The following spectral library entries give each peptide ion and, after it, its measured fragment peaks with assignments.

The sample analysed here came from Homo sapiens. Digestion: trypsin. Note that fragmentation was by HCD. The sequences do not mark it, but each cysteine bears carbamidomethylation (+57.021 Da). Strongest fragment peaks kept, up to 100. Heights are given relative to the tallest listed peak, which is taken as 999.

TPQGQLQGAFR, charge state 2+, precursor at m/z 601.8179
110.071	29	?
115.086	69	?
120.080	50	F immonium
129.102	214	?
130.086	33	?
136.076	38	?
147.113	51	?
153.102	23	?
155.081	24	?
158.092	24	y1-NH3
171.113	225	a2
173.128	51	?
175.119	166	y1
181.097	38	b2-H2O
183.149	49	?
186.087	55	int(QG)
198.123	66	int(PQ-CO)
199.108	119	b2
201.123	28	?
211.144	43	?
226.118	189	int(PQ)
228.134	26	?
229.093	23	?
242.113	31	?
242.150	30	int(QL)
244.165	43	?
260.196	24	?
265.129	40	?
283.139	48	int(PQG)
286.151	27	?
292.129	19	?
297.119	132	?
299.172	34	a3
300.168	20	?
305.161	40	y2-NH3
309.155	43	b3-H2O
312.130	21	?
314.145	34	int(QGQ)
322.187	66	y2
327.166	44	b3
343.161	18	?
357.188	26	?
365.181	37	?
366.177	19	b4-H2O
382.208	22	?
383.203	21	?
384.187	32	b4
393.224	37	y3
401.214	36	?
410.202	31	?
411.198	62	int(PQGQ)
427.229	29	int(QGQL)
433.218	20	y4-NH3
450.245	286	y4
485.248	27	?
493.761	194	?
496.286	20	?
502.768	22	y9(2+)
507.758	36	?
512.246	36	b5
524.280	21	int(PQGQL)
533.774	81	?
542.288	27	?
542.779	142	y10-NH3(2+)
545.336	21	?
551.293	373	y10(2+)
560.292	27	?
561.277	80	y5-NH3
561.334	24	?
573.351	131	?
578.303	310	y5
584.318	47	?
592.811	24	parent-H2O(2+)
595.283	25	?
630.328	57	?
674.357	18	y6-NH3
689.395	43	?
691.387	329	y6
743.414	36	?
744.421	37	?
750.424	18	?
802.410	24	?
802.468	43	?
819.447	167	y7
846.482	36	?
847.485	51	?
859.440	84	y8-NH3
872.443	88	?
873.434	56	?
873.505	27	?
876.467	999	y8
876.538	64	?
876.573	45	?
974.540	18	?
986.515	49	?
987.499	203	y9-NH3
1004.525	471	y9
1004.609	38	?
1004.655	32	?
1101.553	44	?
Probability: 99%

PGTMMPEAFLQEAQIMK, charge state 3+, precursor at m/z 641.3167
101.072	81	Q immonium
102.056	92	E immonium
103.055	28	?
104.053	61	M immonium
110.072	88	?
120.081	999	F immonium
129.066	27	?
129.103	232	y1-H2O
130.050	26	?
130.066	20	?
130.087	157	y1-NH3
136.076	138	?
141.103	19	?
143.119	49	?
147.113	291	y1
155.082	26	b2
157.134	27	?
159.092	26	?
171.114	26	?
173.129	30	?
183.150	74	?
185.057	20	?
187.145	63	?
191.119	23	?
197.129	53	?
199.108	46	int(PE-CO)
199.181	60	?
200.104	60	int(AQ)
201.124	171	?
203.067	23	?
211.145	26	?
215.140	70	?
225.125	21	?
227.103	140	int(PE)
227.177	20	?
228.134	26	a3
229.119	87	?
231.062	19	?
233.166	69	int(FL-CO)
238.120	66	b3-H2O
240.098	23	int(QE-H2O)
241.082	22	?
242.152	93	int(LQ)
243.134	21	?
244.166	61	?
246.182	19	?
256.130	71	b3
258.110	28	int(QE)
261.160	50	int(FL)
262.119	26	?
278.154	151	y2
294.182	28	?
298.141	145	int(PEA)
311.137	27	int(QEA-H2O)
313.189	51	int(AQI)
329.148	115	int(QEA)
344.147	53	?
359.174	41	a4
372.657	22	?
387.170	79	b4
391.240	102	y3
408.177	26	?
415.216	62	y7-H2O(2+)
417.214	19	?
440.181	56	?
442.215	90	?
445.212	47	int(PEAF)
490.216	23	a5
500.204	73	b5-H2O
502.269	28	y4-NH3
518.211	220	b5
519.297	60	y4
520.208	20	?
530.278	19	?
548.309	52	?
553.265	54	?
570.288	29	?
590.337	151	y5
661.388	19	?
686.350	26	int(PEAFLQ)
695.341	25	?
719.378	206	y6
726.299	21	b7-H2O
739.349	21	?
744.306	116	b7
774.427	20	?
797.333	60	b8-H2O
813.400	21	?
815.340	209	b8
829.419	19	y7-H2O
830.415	183	y7-NH3
847.441	275	y7
849.436	27	?
865.440	27	?
889.494	21	?
944.394	24	b9-H2O
960.532	85	y8
961.514	63	?
962.404	126	b9
1091.592	18	?
Probability: 99%

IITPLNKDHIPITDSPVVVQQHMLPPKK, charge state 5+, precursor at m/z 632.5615
101.072	127	Q immonium
102.056	235	?
104.053	304	M immonium
110.072	139	H immonium
120.081	356	?
129.103	992	y1-H2O
130.087	204	y1-NH3
136.076	455	?
147.113	342	y1
169.134	319	?
171.150	101	?
172.116	342	?
173.129	139	?
183.150	298	?
187.144	378	?
189.087	180	?
197.129	264	?
199.181	586	a2
201.124	138	?
211.145	175	?
213.088	134	?
215.140	225	?
217.082	215	?
217.137	999	?
226.155	336	?
227.176	472	b2
234.125	121	?
235.121	112	?
244.166	246	?
245.133	277	?
247.108	381	?
258.110	98	?
265.119	182	?
275.104	166	?
284.157	107	?
323.209	288	int(PPK)
328.224	185	b3
331.125	142	?
341.219	108	?
359.204	157	?
372.262	120	y3
404.147	157	?
427.221	239	int(PITD)
430.242	100	?
469.315	902	y4
496.240	103	?
500.963	227	y13(3+)
514.254	135	int(PITDS)
522.600	233	?
544.289	111	?
544.802	115	?
545.298	129	y9-NH3(2+)
553.293	504	?
554.311	98	?
565.324	103	?
567.301	303	?
601.313	110	?
603.348	332	y10(2+)
609.836	108	?
611.327	119	?
650.390	356	?
652.881	652	y11(2+)
666.353	213	?
673.362	139	?
674.356	168	?
702.420	234	y12(2+)
707.872	134	?
716.875	177	?
721.009	104	?
729.875	135	?
737.383	167	?
738.385	280	?
750.939	319	y13(2+)
762.039	97	?
763.242	113	?
779.381	317	?
783.395	588	?
786.446	211	b14(2+)
794.931	166	?
818.455	185	?
819.690	135	?
820.955	243	b15-H2O(2+)
821.460	418	b15-H2O(2+)+i
829.958	282	b15(2+)
836.448	219	?
838.445	486	?
850.507	171	y7
880.430	169	?
892.284	186	?
903.964	356	?
919.501	221	b17-NH3(2+)
977.502	159	?
978.520	149	?
1005.366	172	?
1032.578	232	b9
1034.526	156	?
1105.577	379	?
1106.613	208	y9
1145.677	235	b10
1331.691	123	?
Probability: 99%